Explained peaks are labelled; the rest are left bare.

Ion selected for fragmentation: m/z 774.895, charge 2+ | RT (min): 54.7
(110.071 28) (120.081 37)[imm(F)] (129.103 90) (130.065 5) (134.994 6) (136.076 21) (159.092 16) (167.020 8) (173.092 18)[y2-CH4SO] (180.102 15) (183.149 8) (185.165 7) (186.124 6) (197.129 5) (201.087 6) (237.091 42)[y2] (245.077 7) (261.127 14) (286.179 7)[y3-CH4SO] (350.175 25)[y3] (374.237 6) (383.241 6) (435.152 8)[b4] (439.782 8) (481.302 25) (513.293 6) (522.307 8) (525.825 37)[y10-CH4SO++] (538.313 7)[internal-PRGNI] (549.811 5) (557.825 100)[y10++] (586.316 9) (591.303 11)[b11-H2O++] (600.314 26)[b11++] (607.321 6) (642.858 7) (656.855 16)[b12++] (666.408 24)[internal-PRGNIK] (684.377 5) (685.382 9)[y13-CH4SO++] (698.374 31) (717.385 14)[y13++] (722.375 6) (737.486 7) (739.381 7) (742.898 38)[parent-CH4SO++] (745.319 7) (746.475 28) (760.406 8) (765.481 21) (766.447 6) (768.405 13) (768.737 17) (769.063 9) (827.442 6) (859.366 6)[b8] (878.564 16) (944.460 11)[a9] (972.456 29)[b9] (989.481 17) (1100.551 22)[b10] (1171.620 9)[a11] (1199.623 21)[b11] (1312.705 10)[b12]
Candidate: DGFDPRGNIKVLM[Oxidation]A
Match probability: 0.99
Mods: oxidation on M13 | Elemental formula: C67H109N19O21S | Intensity explained: 50% | Backbone bonds with an ion: 7 of 13 | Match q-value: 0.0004 | Neutral mass: 1547.775 Da

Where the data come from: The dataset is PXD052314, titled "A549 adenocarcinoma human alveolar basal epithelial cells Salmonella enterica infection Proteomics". Species listed for the study: Escherichia coli and Homo sapiens. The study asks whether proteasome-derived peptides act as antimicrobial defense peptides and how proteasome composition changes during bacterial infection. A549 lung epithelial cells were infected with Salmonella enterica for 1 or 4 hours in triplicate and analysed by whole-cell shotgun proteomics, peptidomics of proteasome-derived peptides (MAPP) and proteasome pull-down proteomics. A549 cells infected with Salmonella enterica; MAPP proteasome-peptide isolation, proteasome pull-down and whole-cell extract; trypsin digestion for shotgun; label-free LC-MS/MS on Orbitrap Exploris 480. No enzymatic digestion preceded the measurement of these peptides. Acquisition: HCD on Orbitrap Exploris 480.